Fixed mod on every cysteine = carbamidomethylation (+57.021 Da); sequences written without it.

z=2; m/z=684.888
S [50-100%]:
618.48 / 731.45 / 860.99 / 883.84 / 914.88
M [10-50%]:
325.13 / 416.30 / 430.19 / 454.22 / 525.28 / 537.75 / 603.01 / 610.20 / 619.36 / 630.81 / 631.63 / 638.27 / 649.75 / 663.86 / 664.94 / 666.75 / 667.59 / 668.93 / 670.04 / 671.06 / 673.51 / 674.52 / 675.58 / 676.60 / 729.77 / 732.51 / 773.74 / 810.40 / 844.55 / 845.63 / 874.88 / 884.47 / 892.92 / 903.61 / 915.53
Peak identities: 325.13 (b3+), 416.30 (y3+), 454.22 (b4+), 525.28 (b5+), 618.48 (y5+), 619.36 (y5+ isotope), 638.27 (b6+), 731.45 (y6+), 732.51 (y6+ isotope), 810.40 (a8+), 844.55 (y7+), 845.63 (y7+ isotope), 915.53 (y8+)
Proposed sequence: [Gln->pyro-Glu]-QNVEALLSDLKR [almost certain]
PTMs: cyclisation to pyroglutamate on the N-terminus
Monoisotopic mass: 1367.7409 Da
Matched intensity: 37%
Bond coverage: 6 of 11
Neutral mass: 1367.761 Da

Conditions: Recorded for this sample: organism: Azotobacter chroococcum; strain: NCIMB 8003; material: cells. Enzyme used for proteolysis: trypsin. Fragmentation by CID; spectra measured on Orbitrap Fusion. Fragments were measured at unit resolution, so match them within 0.5 m/z.